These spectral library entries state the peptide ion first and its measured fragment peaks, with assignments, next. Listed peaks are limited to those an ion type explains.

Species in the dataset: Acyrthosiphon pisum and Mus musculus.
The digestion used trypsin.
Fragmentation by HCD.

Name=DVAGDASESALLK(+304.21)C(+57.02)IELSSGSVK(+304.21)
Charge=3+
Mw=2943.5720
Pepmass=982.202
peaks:
{187.108, 66} a2
{215.103, 42} b2
{244.093, 27} int AGD
{286.140, 14} b3
{305.215, 37} cleaved tag
{315.130, 12} int AGDA
{343.161, 9} b4
{403.165, 10} int C(+57.02)IE
{440.179, 8} b5-H2O
{451.321, 100} y1
{458.189, 14} b5
{529.225, 16} b6
{546.394, 13} int LK(+304.21)
{550.389, 29} y2
{593.342, 8} int K(+304.21)C(+57.02)
{598.248, 9} b7-H2O
{616.259, 8} b7
{637.422, 26} y3
{659.478, 13} int LLK(+304.21)
{694.443, 62} y4
{706.425, 14} int LK(+304.21)C(+57.02)
{727.289, 8} b8-H2O
{730.515, 9} int ALLK(+304.21)
{781.475, 59} y5
{819.509, 10} int LLK(+304.21)C(+57.02)
{835.468, 20} int K(+304.21)C(+57.02)IE
{868.507, 78} y6
{885.358, 9} b10-H2O
{903.370, 8} b10
{908.530, 23} y11++
{909.031, 32} y11++ isotope
{965.072, 21} y12++
{1021.615, 11} y13++
{1022.115, 18} y13++ isotope
{1057.134, 7} y14++
{1092.625, 11} y8-H2O
{1100.650, 12} y15++
{1110.635, 40} y8
{1223.720, 10} y9
{1383.751, 16} y10
END
Match probability: 99%

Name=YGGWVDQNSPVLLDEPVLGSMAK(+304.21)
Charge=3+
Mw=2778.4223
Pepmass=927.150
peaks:
{136.076, 43} Imm-Y
{159.092, 17} Imm-W
{169.134, 59} int PV-CO
{197.129, 42} int PV
{201.124, 7} int LD-CO
{227.103, 10} int EP
{229.119, 10} int LD
{245.077, 12} int DE
{284.161, 7} int SPV
{305.215, 15} cleaved tag
{310.213, 17} int PVL
{342.130, 11} int DEP
{342.202, 9} int LLD
{436.199, 11} a4
{451.321, 92} y1
{464.193, 9} b4
{522.358, 100} y2
{535.267, 7} a5
{538.324, 9} int PVLLD
{553.833, 6} y8++
{563.262, 11} b5
{653.399, 30} y3
{667.368, 8} int PVLLDE
{678.290, 6} b6
{740.431, 35} y4
{779.442, 9} y5-H2O
{797.452, 97} y5
{910.537, 31} y6
{989.412, 10} b9-H2O
{1007.423, 16} b9
{1106.658, 15} y8
{1186.522, 9} b11-NH3
{1203.544, 21} b11
{1316.629, 11} b12
END
Match probability: 99%

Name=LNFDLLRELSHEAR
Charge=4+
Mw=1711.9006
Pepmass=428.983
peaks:
{110.071, 58} Imm-H
{120.081, 100} Imm-F
{175.119, 27} y1
{246.156, 53} y2
{256.633, 22} y4++
{375.199, 31} b3
{512.257, 21} y4
{555.804, 31} y9++
{599.290, 30} y5
{612.347, 70} y10++
{669.860, 67} b11++
{743.394, 13} y12++
{743.895, 13} y12++ isotope
{841.419, 17} y7
END
Match probability: 99%

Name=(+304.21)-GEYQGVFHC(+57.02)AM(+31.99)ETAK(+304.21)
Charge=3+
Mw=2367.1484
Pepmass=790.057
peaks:
{110.071, 100} Imm-H
{120.081, 34} Imm-F
{136.076, 13} Imm-Y
{257.140, 9} int FH-CO
{285.135, 10} int FH
{298.097, 8} int HC(+57.02)
{305.214, 14} cleaved tag
{451.320, 33} y1
{491.279, 23} b2
{522.357, 22} y2
{611.813, 12} b8++
{623.405, 23} y3
{642.306, 15} y8++
{654.341, 18} b3
{691.828, 10} b9++
{727.344, 7} b10++
{727.847, 7} b10++ isotope
{752.447, 14} y4
{782.401, 21} b4
{808.860, 8} b11++
{809.364, 8} b11++ isotope
{839.422, 70} b5
{910.495, 19} a6
{915.477, 18} y5
{938.490, 61} b6
{986.515, 32} y6
{1057.564, 9} a7
{1085.560, 50} b7
{1146.546, 34} y7
{1283.605, 13} y8
{1430.671, 7} y9
END
Match probability: 90%

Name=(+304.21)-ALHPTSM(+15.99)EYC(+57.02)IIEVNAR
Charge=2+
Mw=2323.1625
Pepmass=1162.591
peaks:
{110.071, 10} Imm-H
{175.119, 14} y1
{235.119, 8} int HP
{246.156, 4} y2
{251.150, 4} int LH
{305.214, 8} cleaved tag
{343.173, 4} y3-NH3
{348.257, 13} a1
{360.199, 6} y3
{376.252, 71} b1
{459.268, 18} y4
{461.341, 11} a2
{489.336, 86} b2
{588.310, 9} y5
{598.400, 58} a3
{626.394, 100} b3
{701.394, 7} y6
{814.478, 6} y7
{974.509, 6} y8
{1130.592, 9} precursor-CH4SO++
{1137.573, 12} y9
{1138.576, 13} y9 isotope
{1154.086, 6} precursor-NH3++
{1266.615, 6} y10
{1267.618, 8} y10 isotope
{1349.653, 4} y11-CH4SO
{1436.685, 6} y12-CH4SO
{1537.731, 4} y13-CH4SO
{1634.784, 37} y14-CH4SO
{1698.783, 4} y14
END
Match probability: 95%

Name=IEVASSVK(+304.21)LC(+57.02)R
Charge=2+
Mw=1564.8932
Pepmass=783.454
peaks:
{175.119, 74} y1
{215.139, 41} a2
{243.134, 100} b2
{305.214, 12} cleaved tag
{342.202, 22} b3
{577.338, 12} y7++
{612.856, 22} y8++
{662.391, 75} y9++
{718.405, 13} y10-NH3++
{726.912, 46} y10++
{774.448, 19} precursor-H2O++
{863.510, 10} y4-NH3
{880.535, 20} y4
{979.608, 12} y5
{1066.636, 28} y6
{1118.676, 11} b8
{1136.642, 11} y7-NH3
{1153.669, 67} y7
{1207.681, 11} y8-NH3
{1224.706, 82} y8
{1323.775, 53} y9
{1452.816, 19} y10
END
Match probability: 99%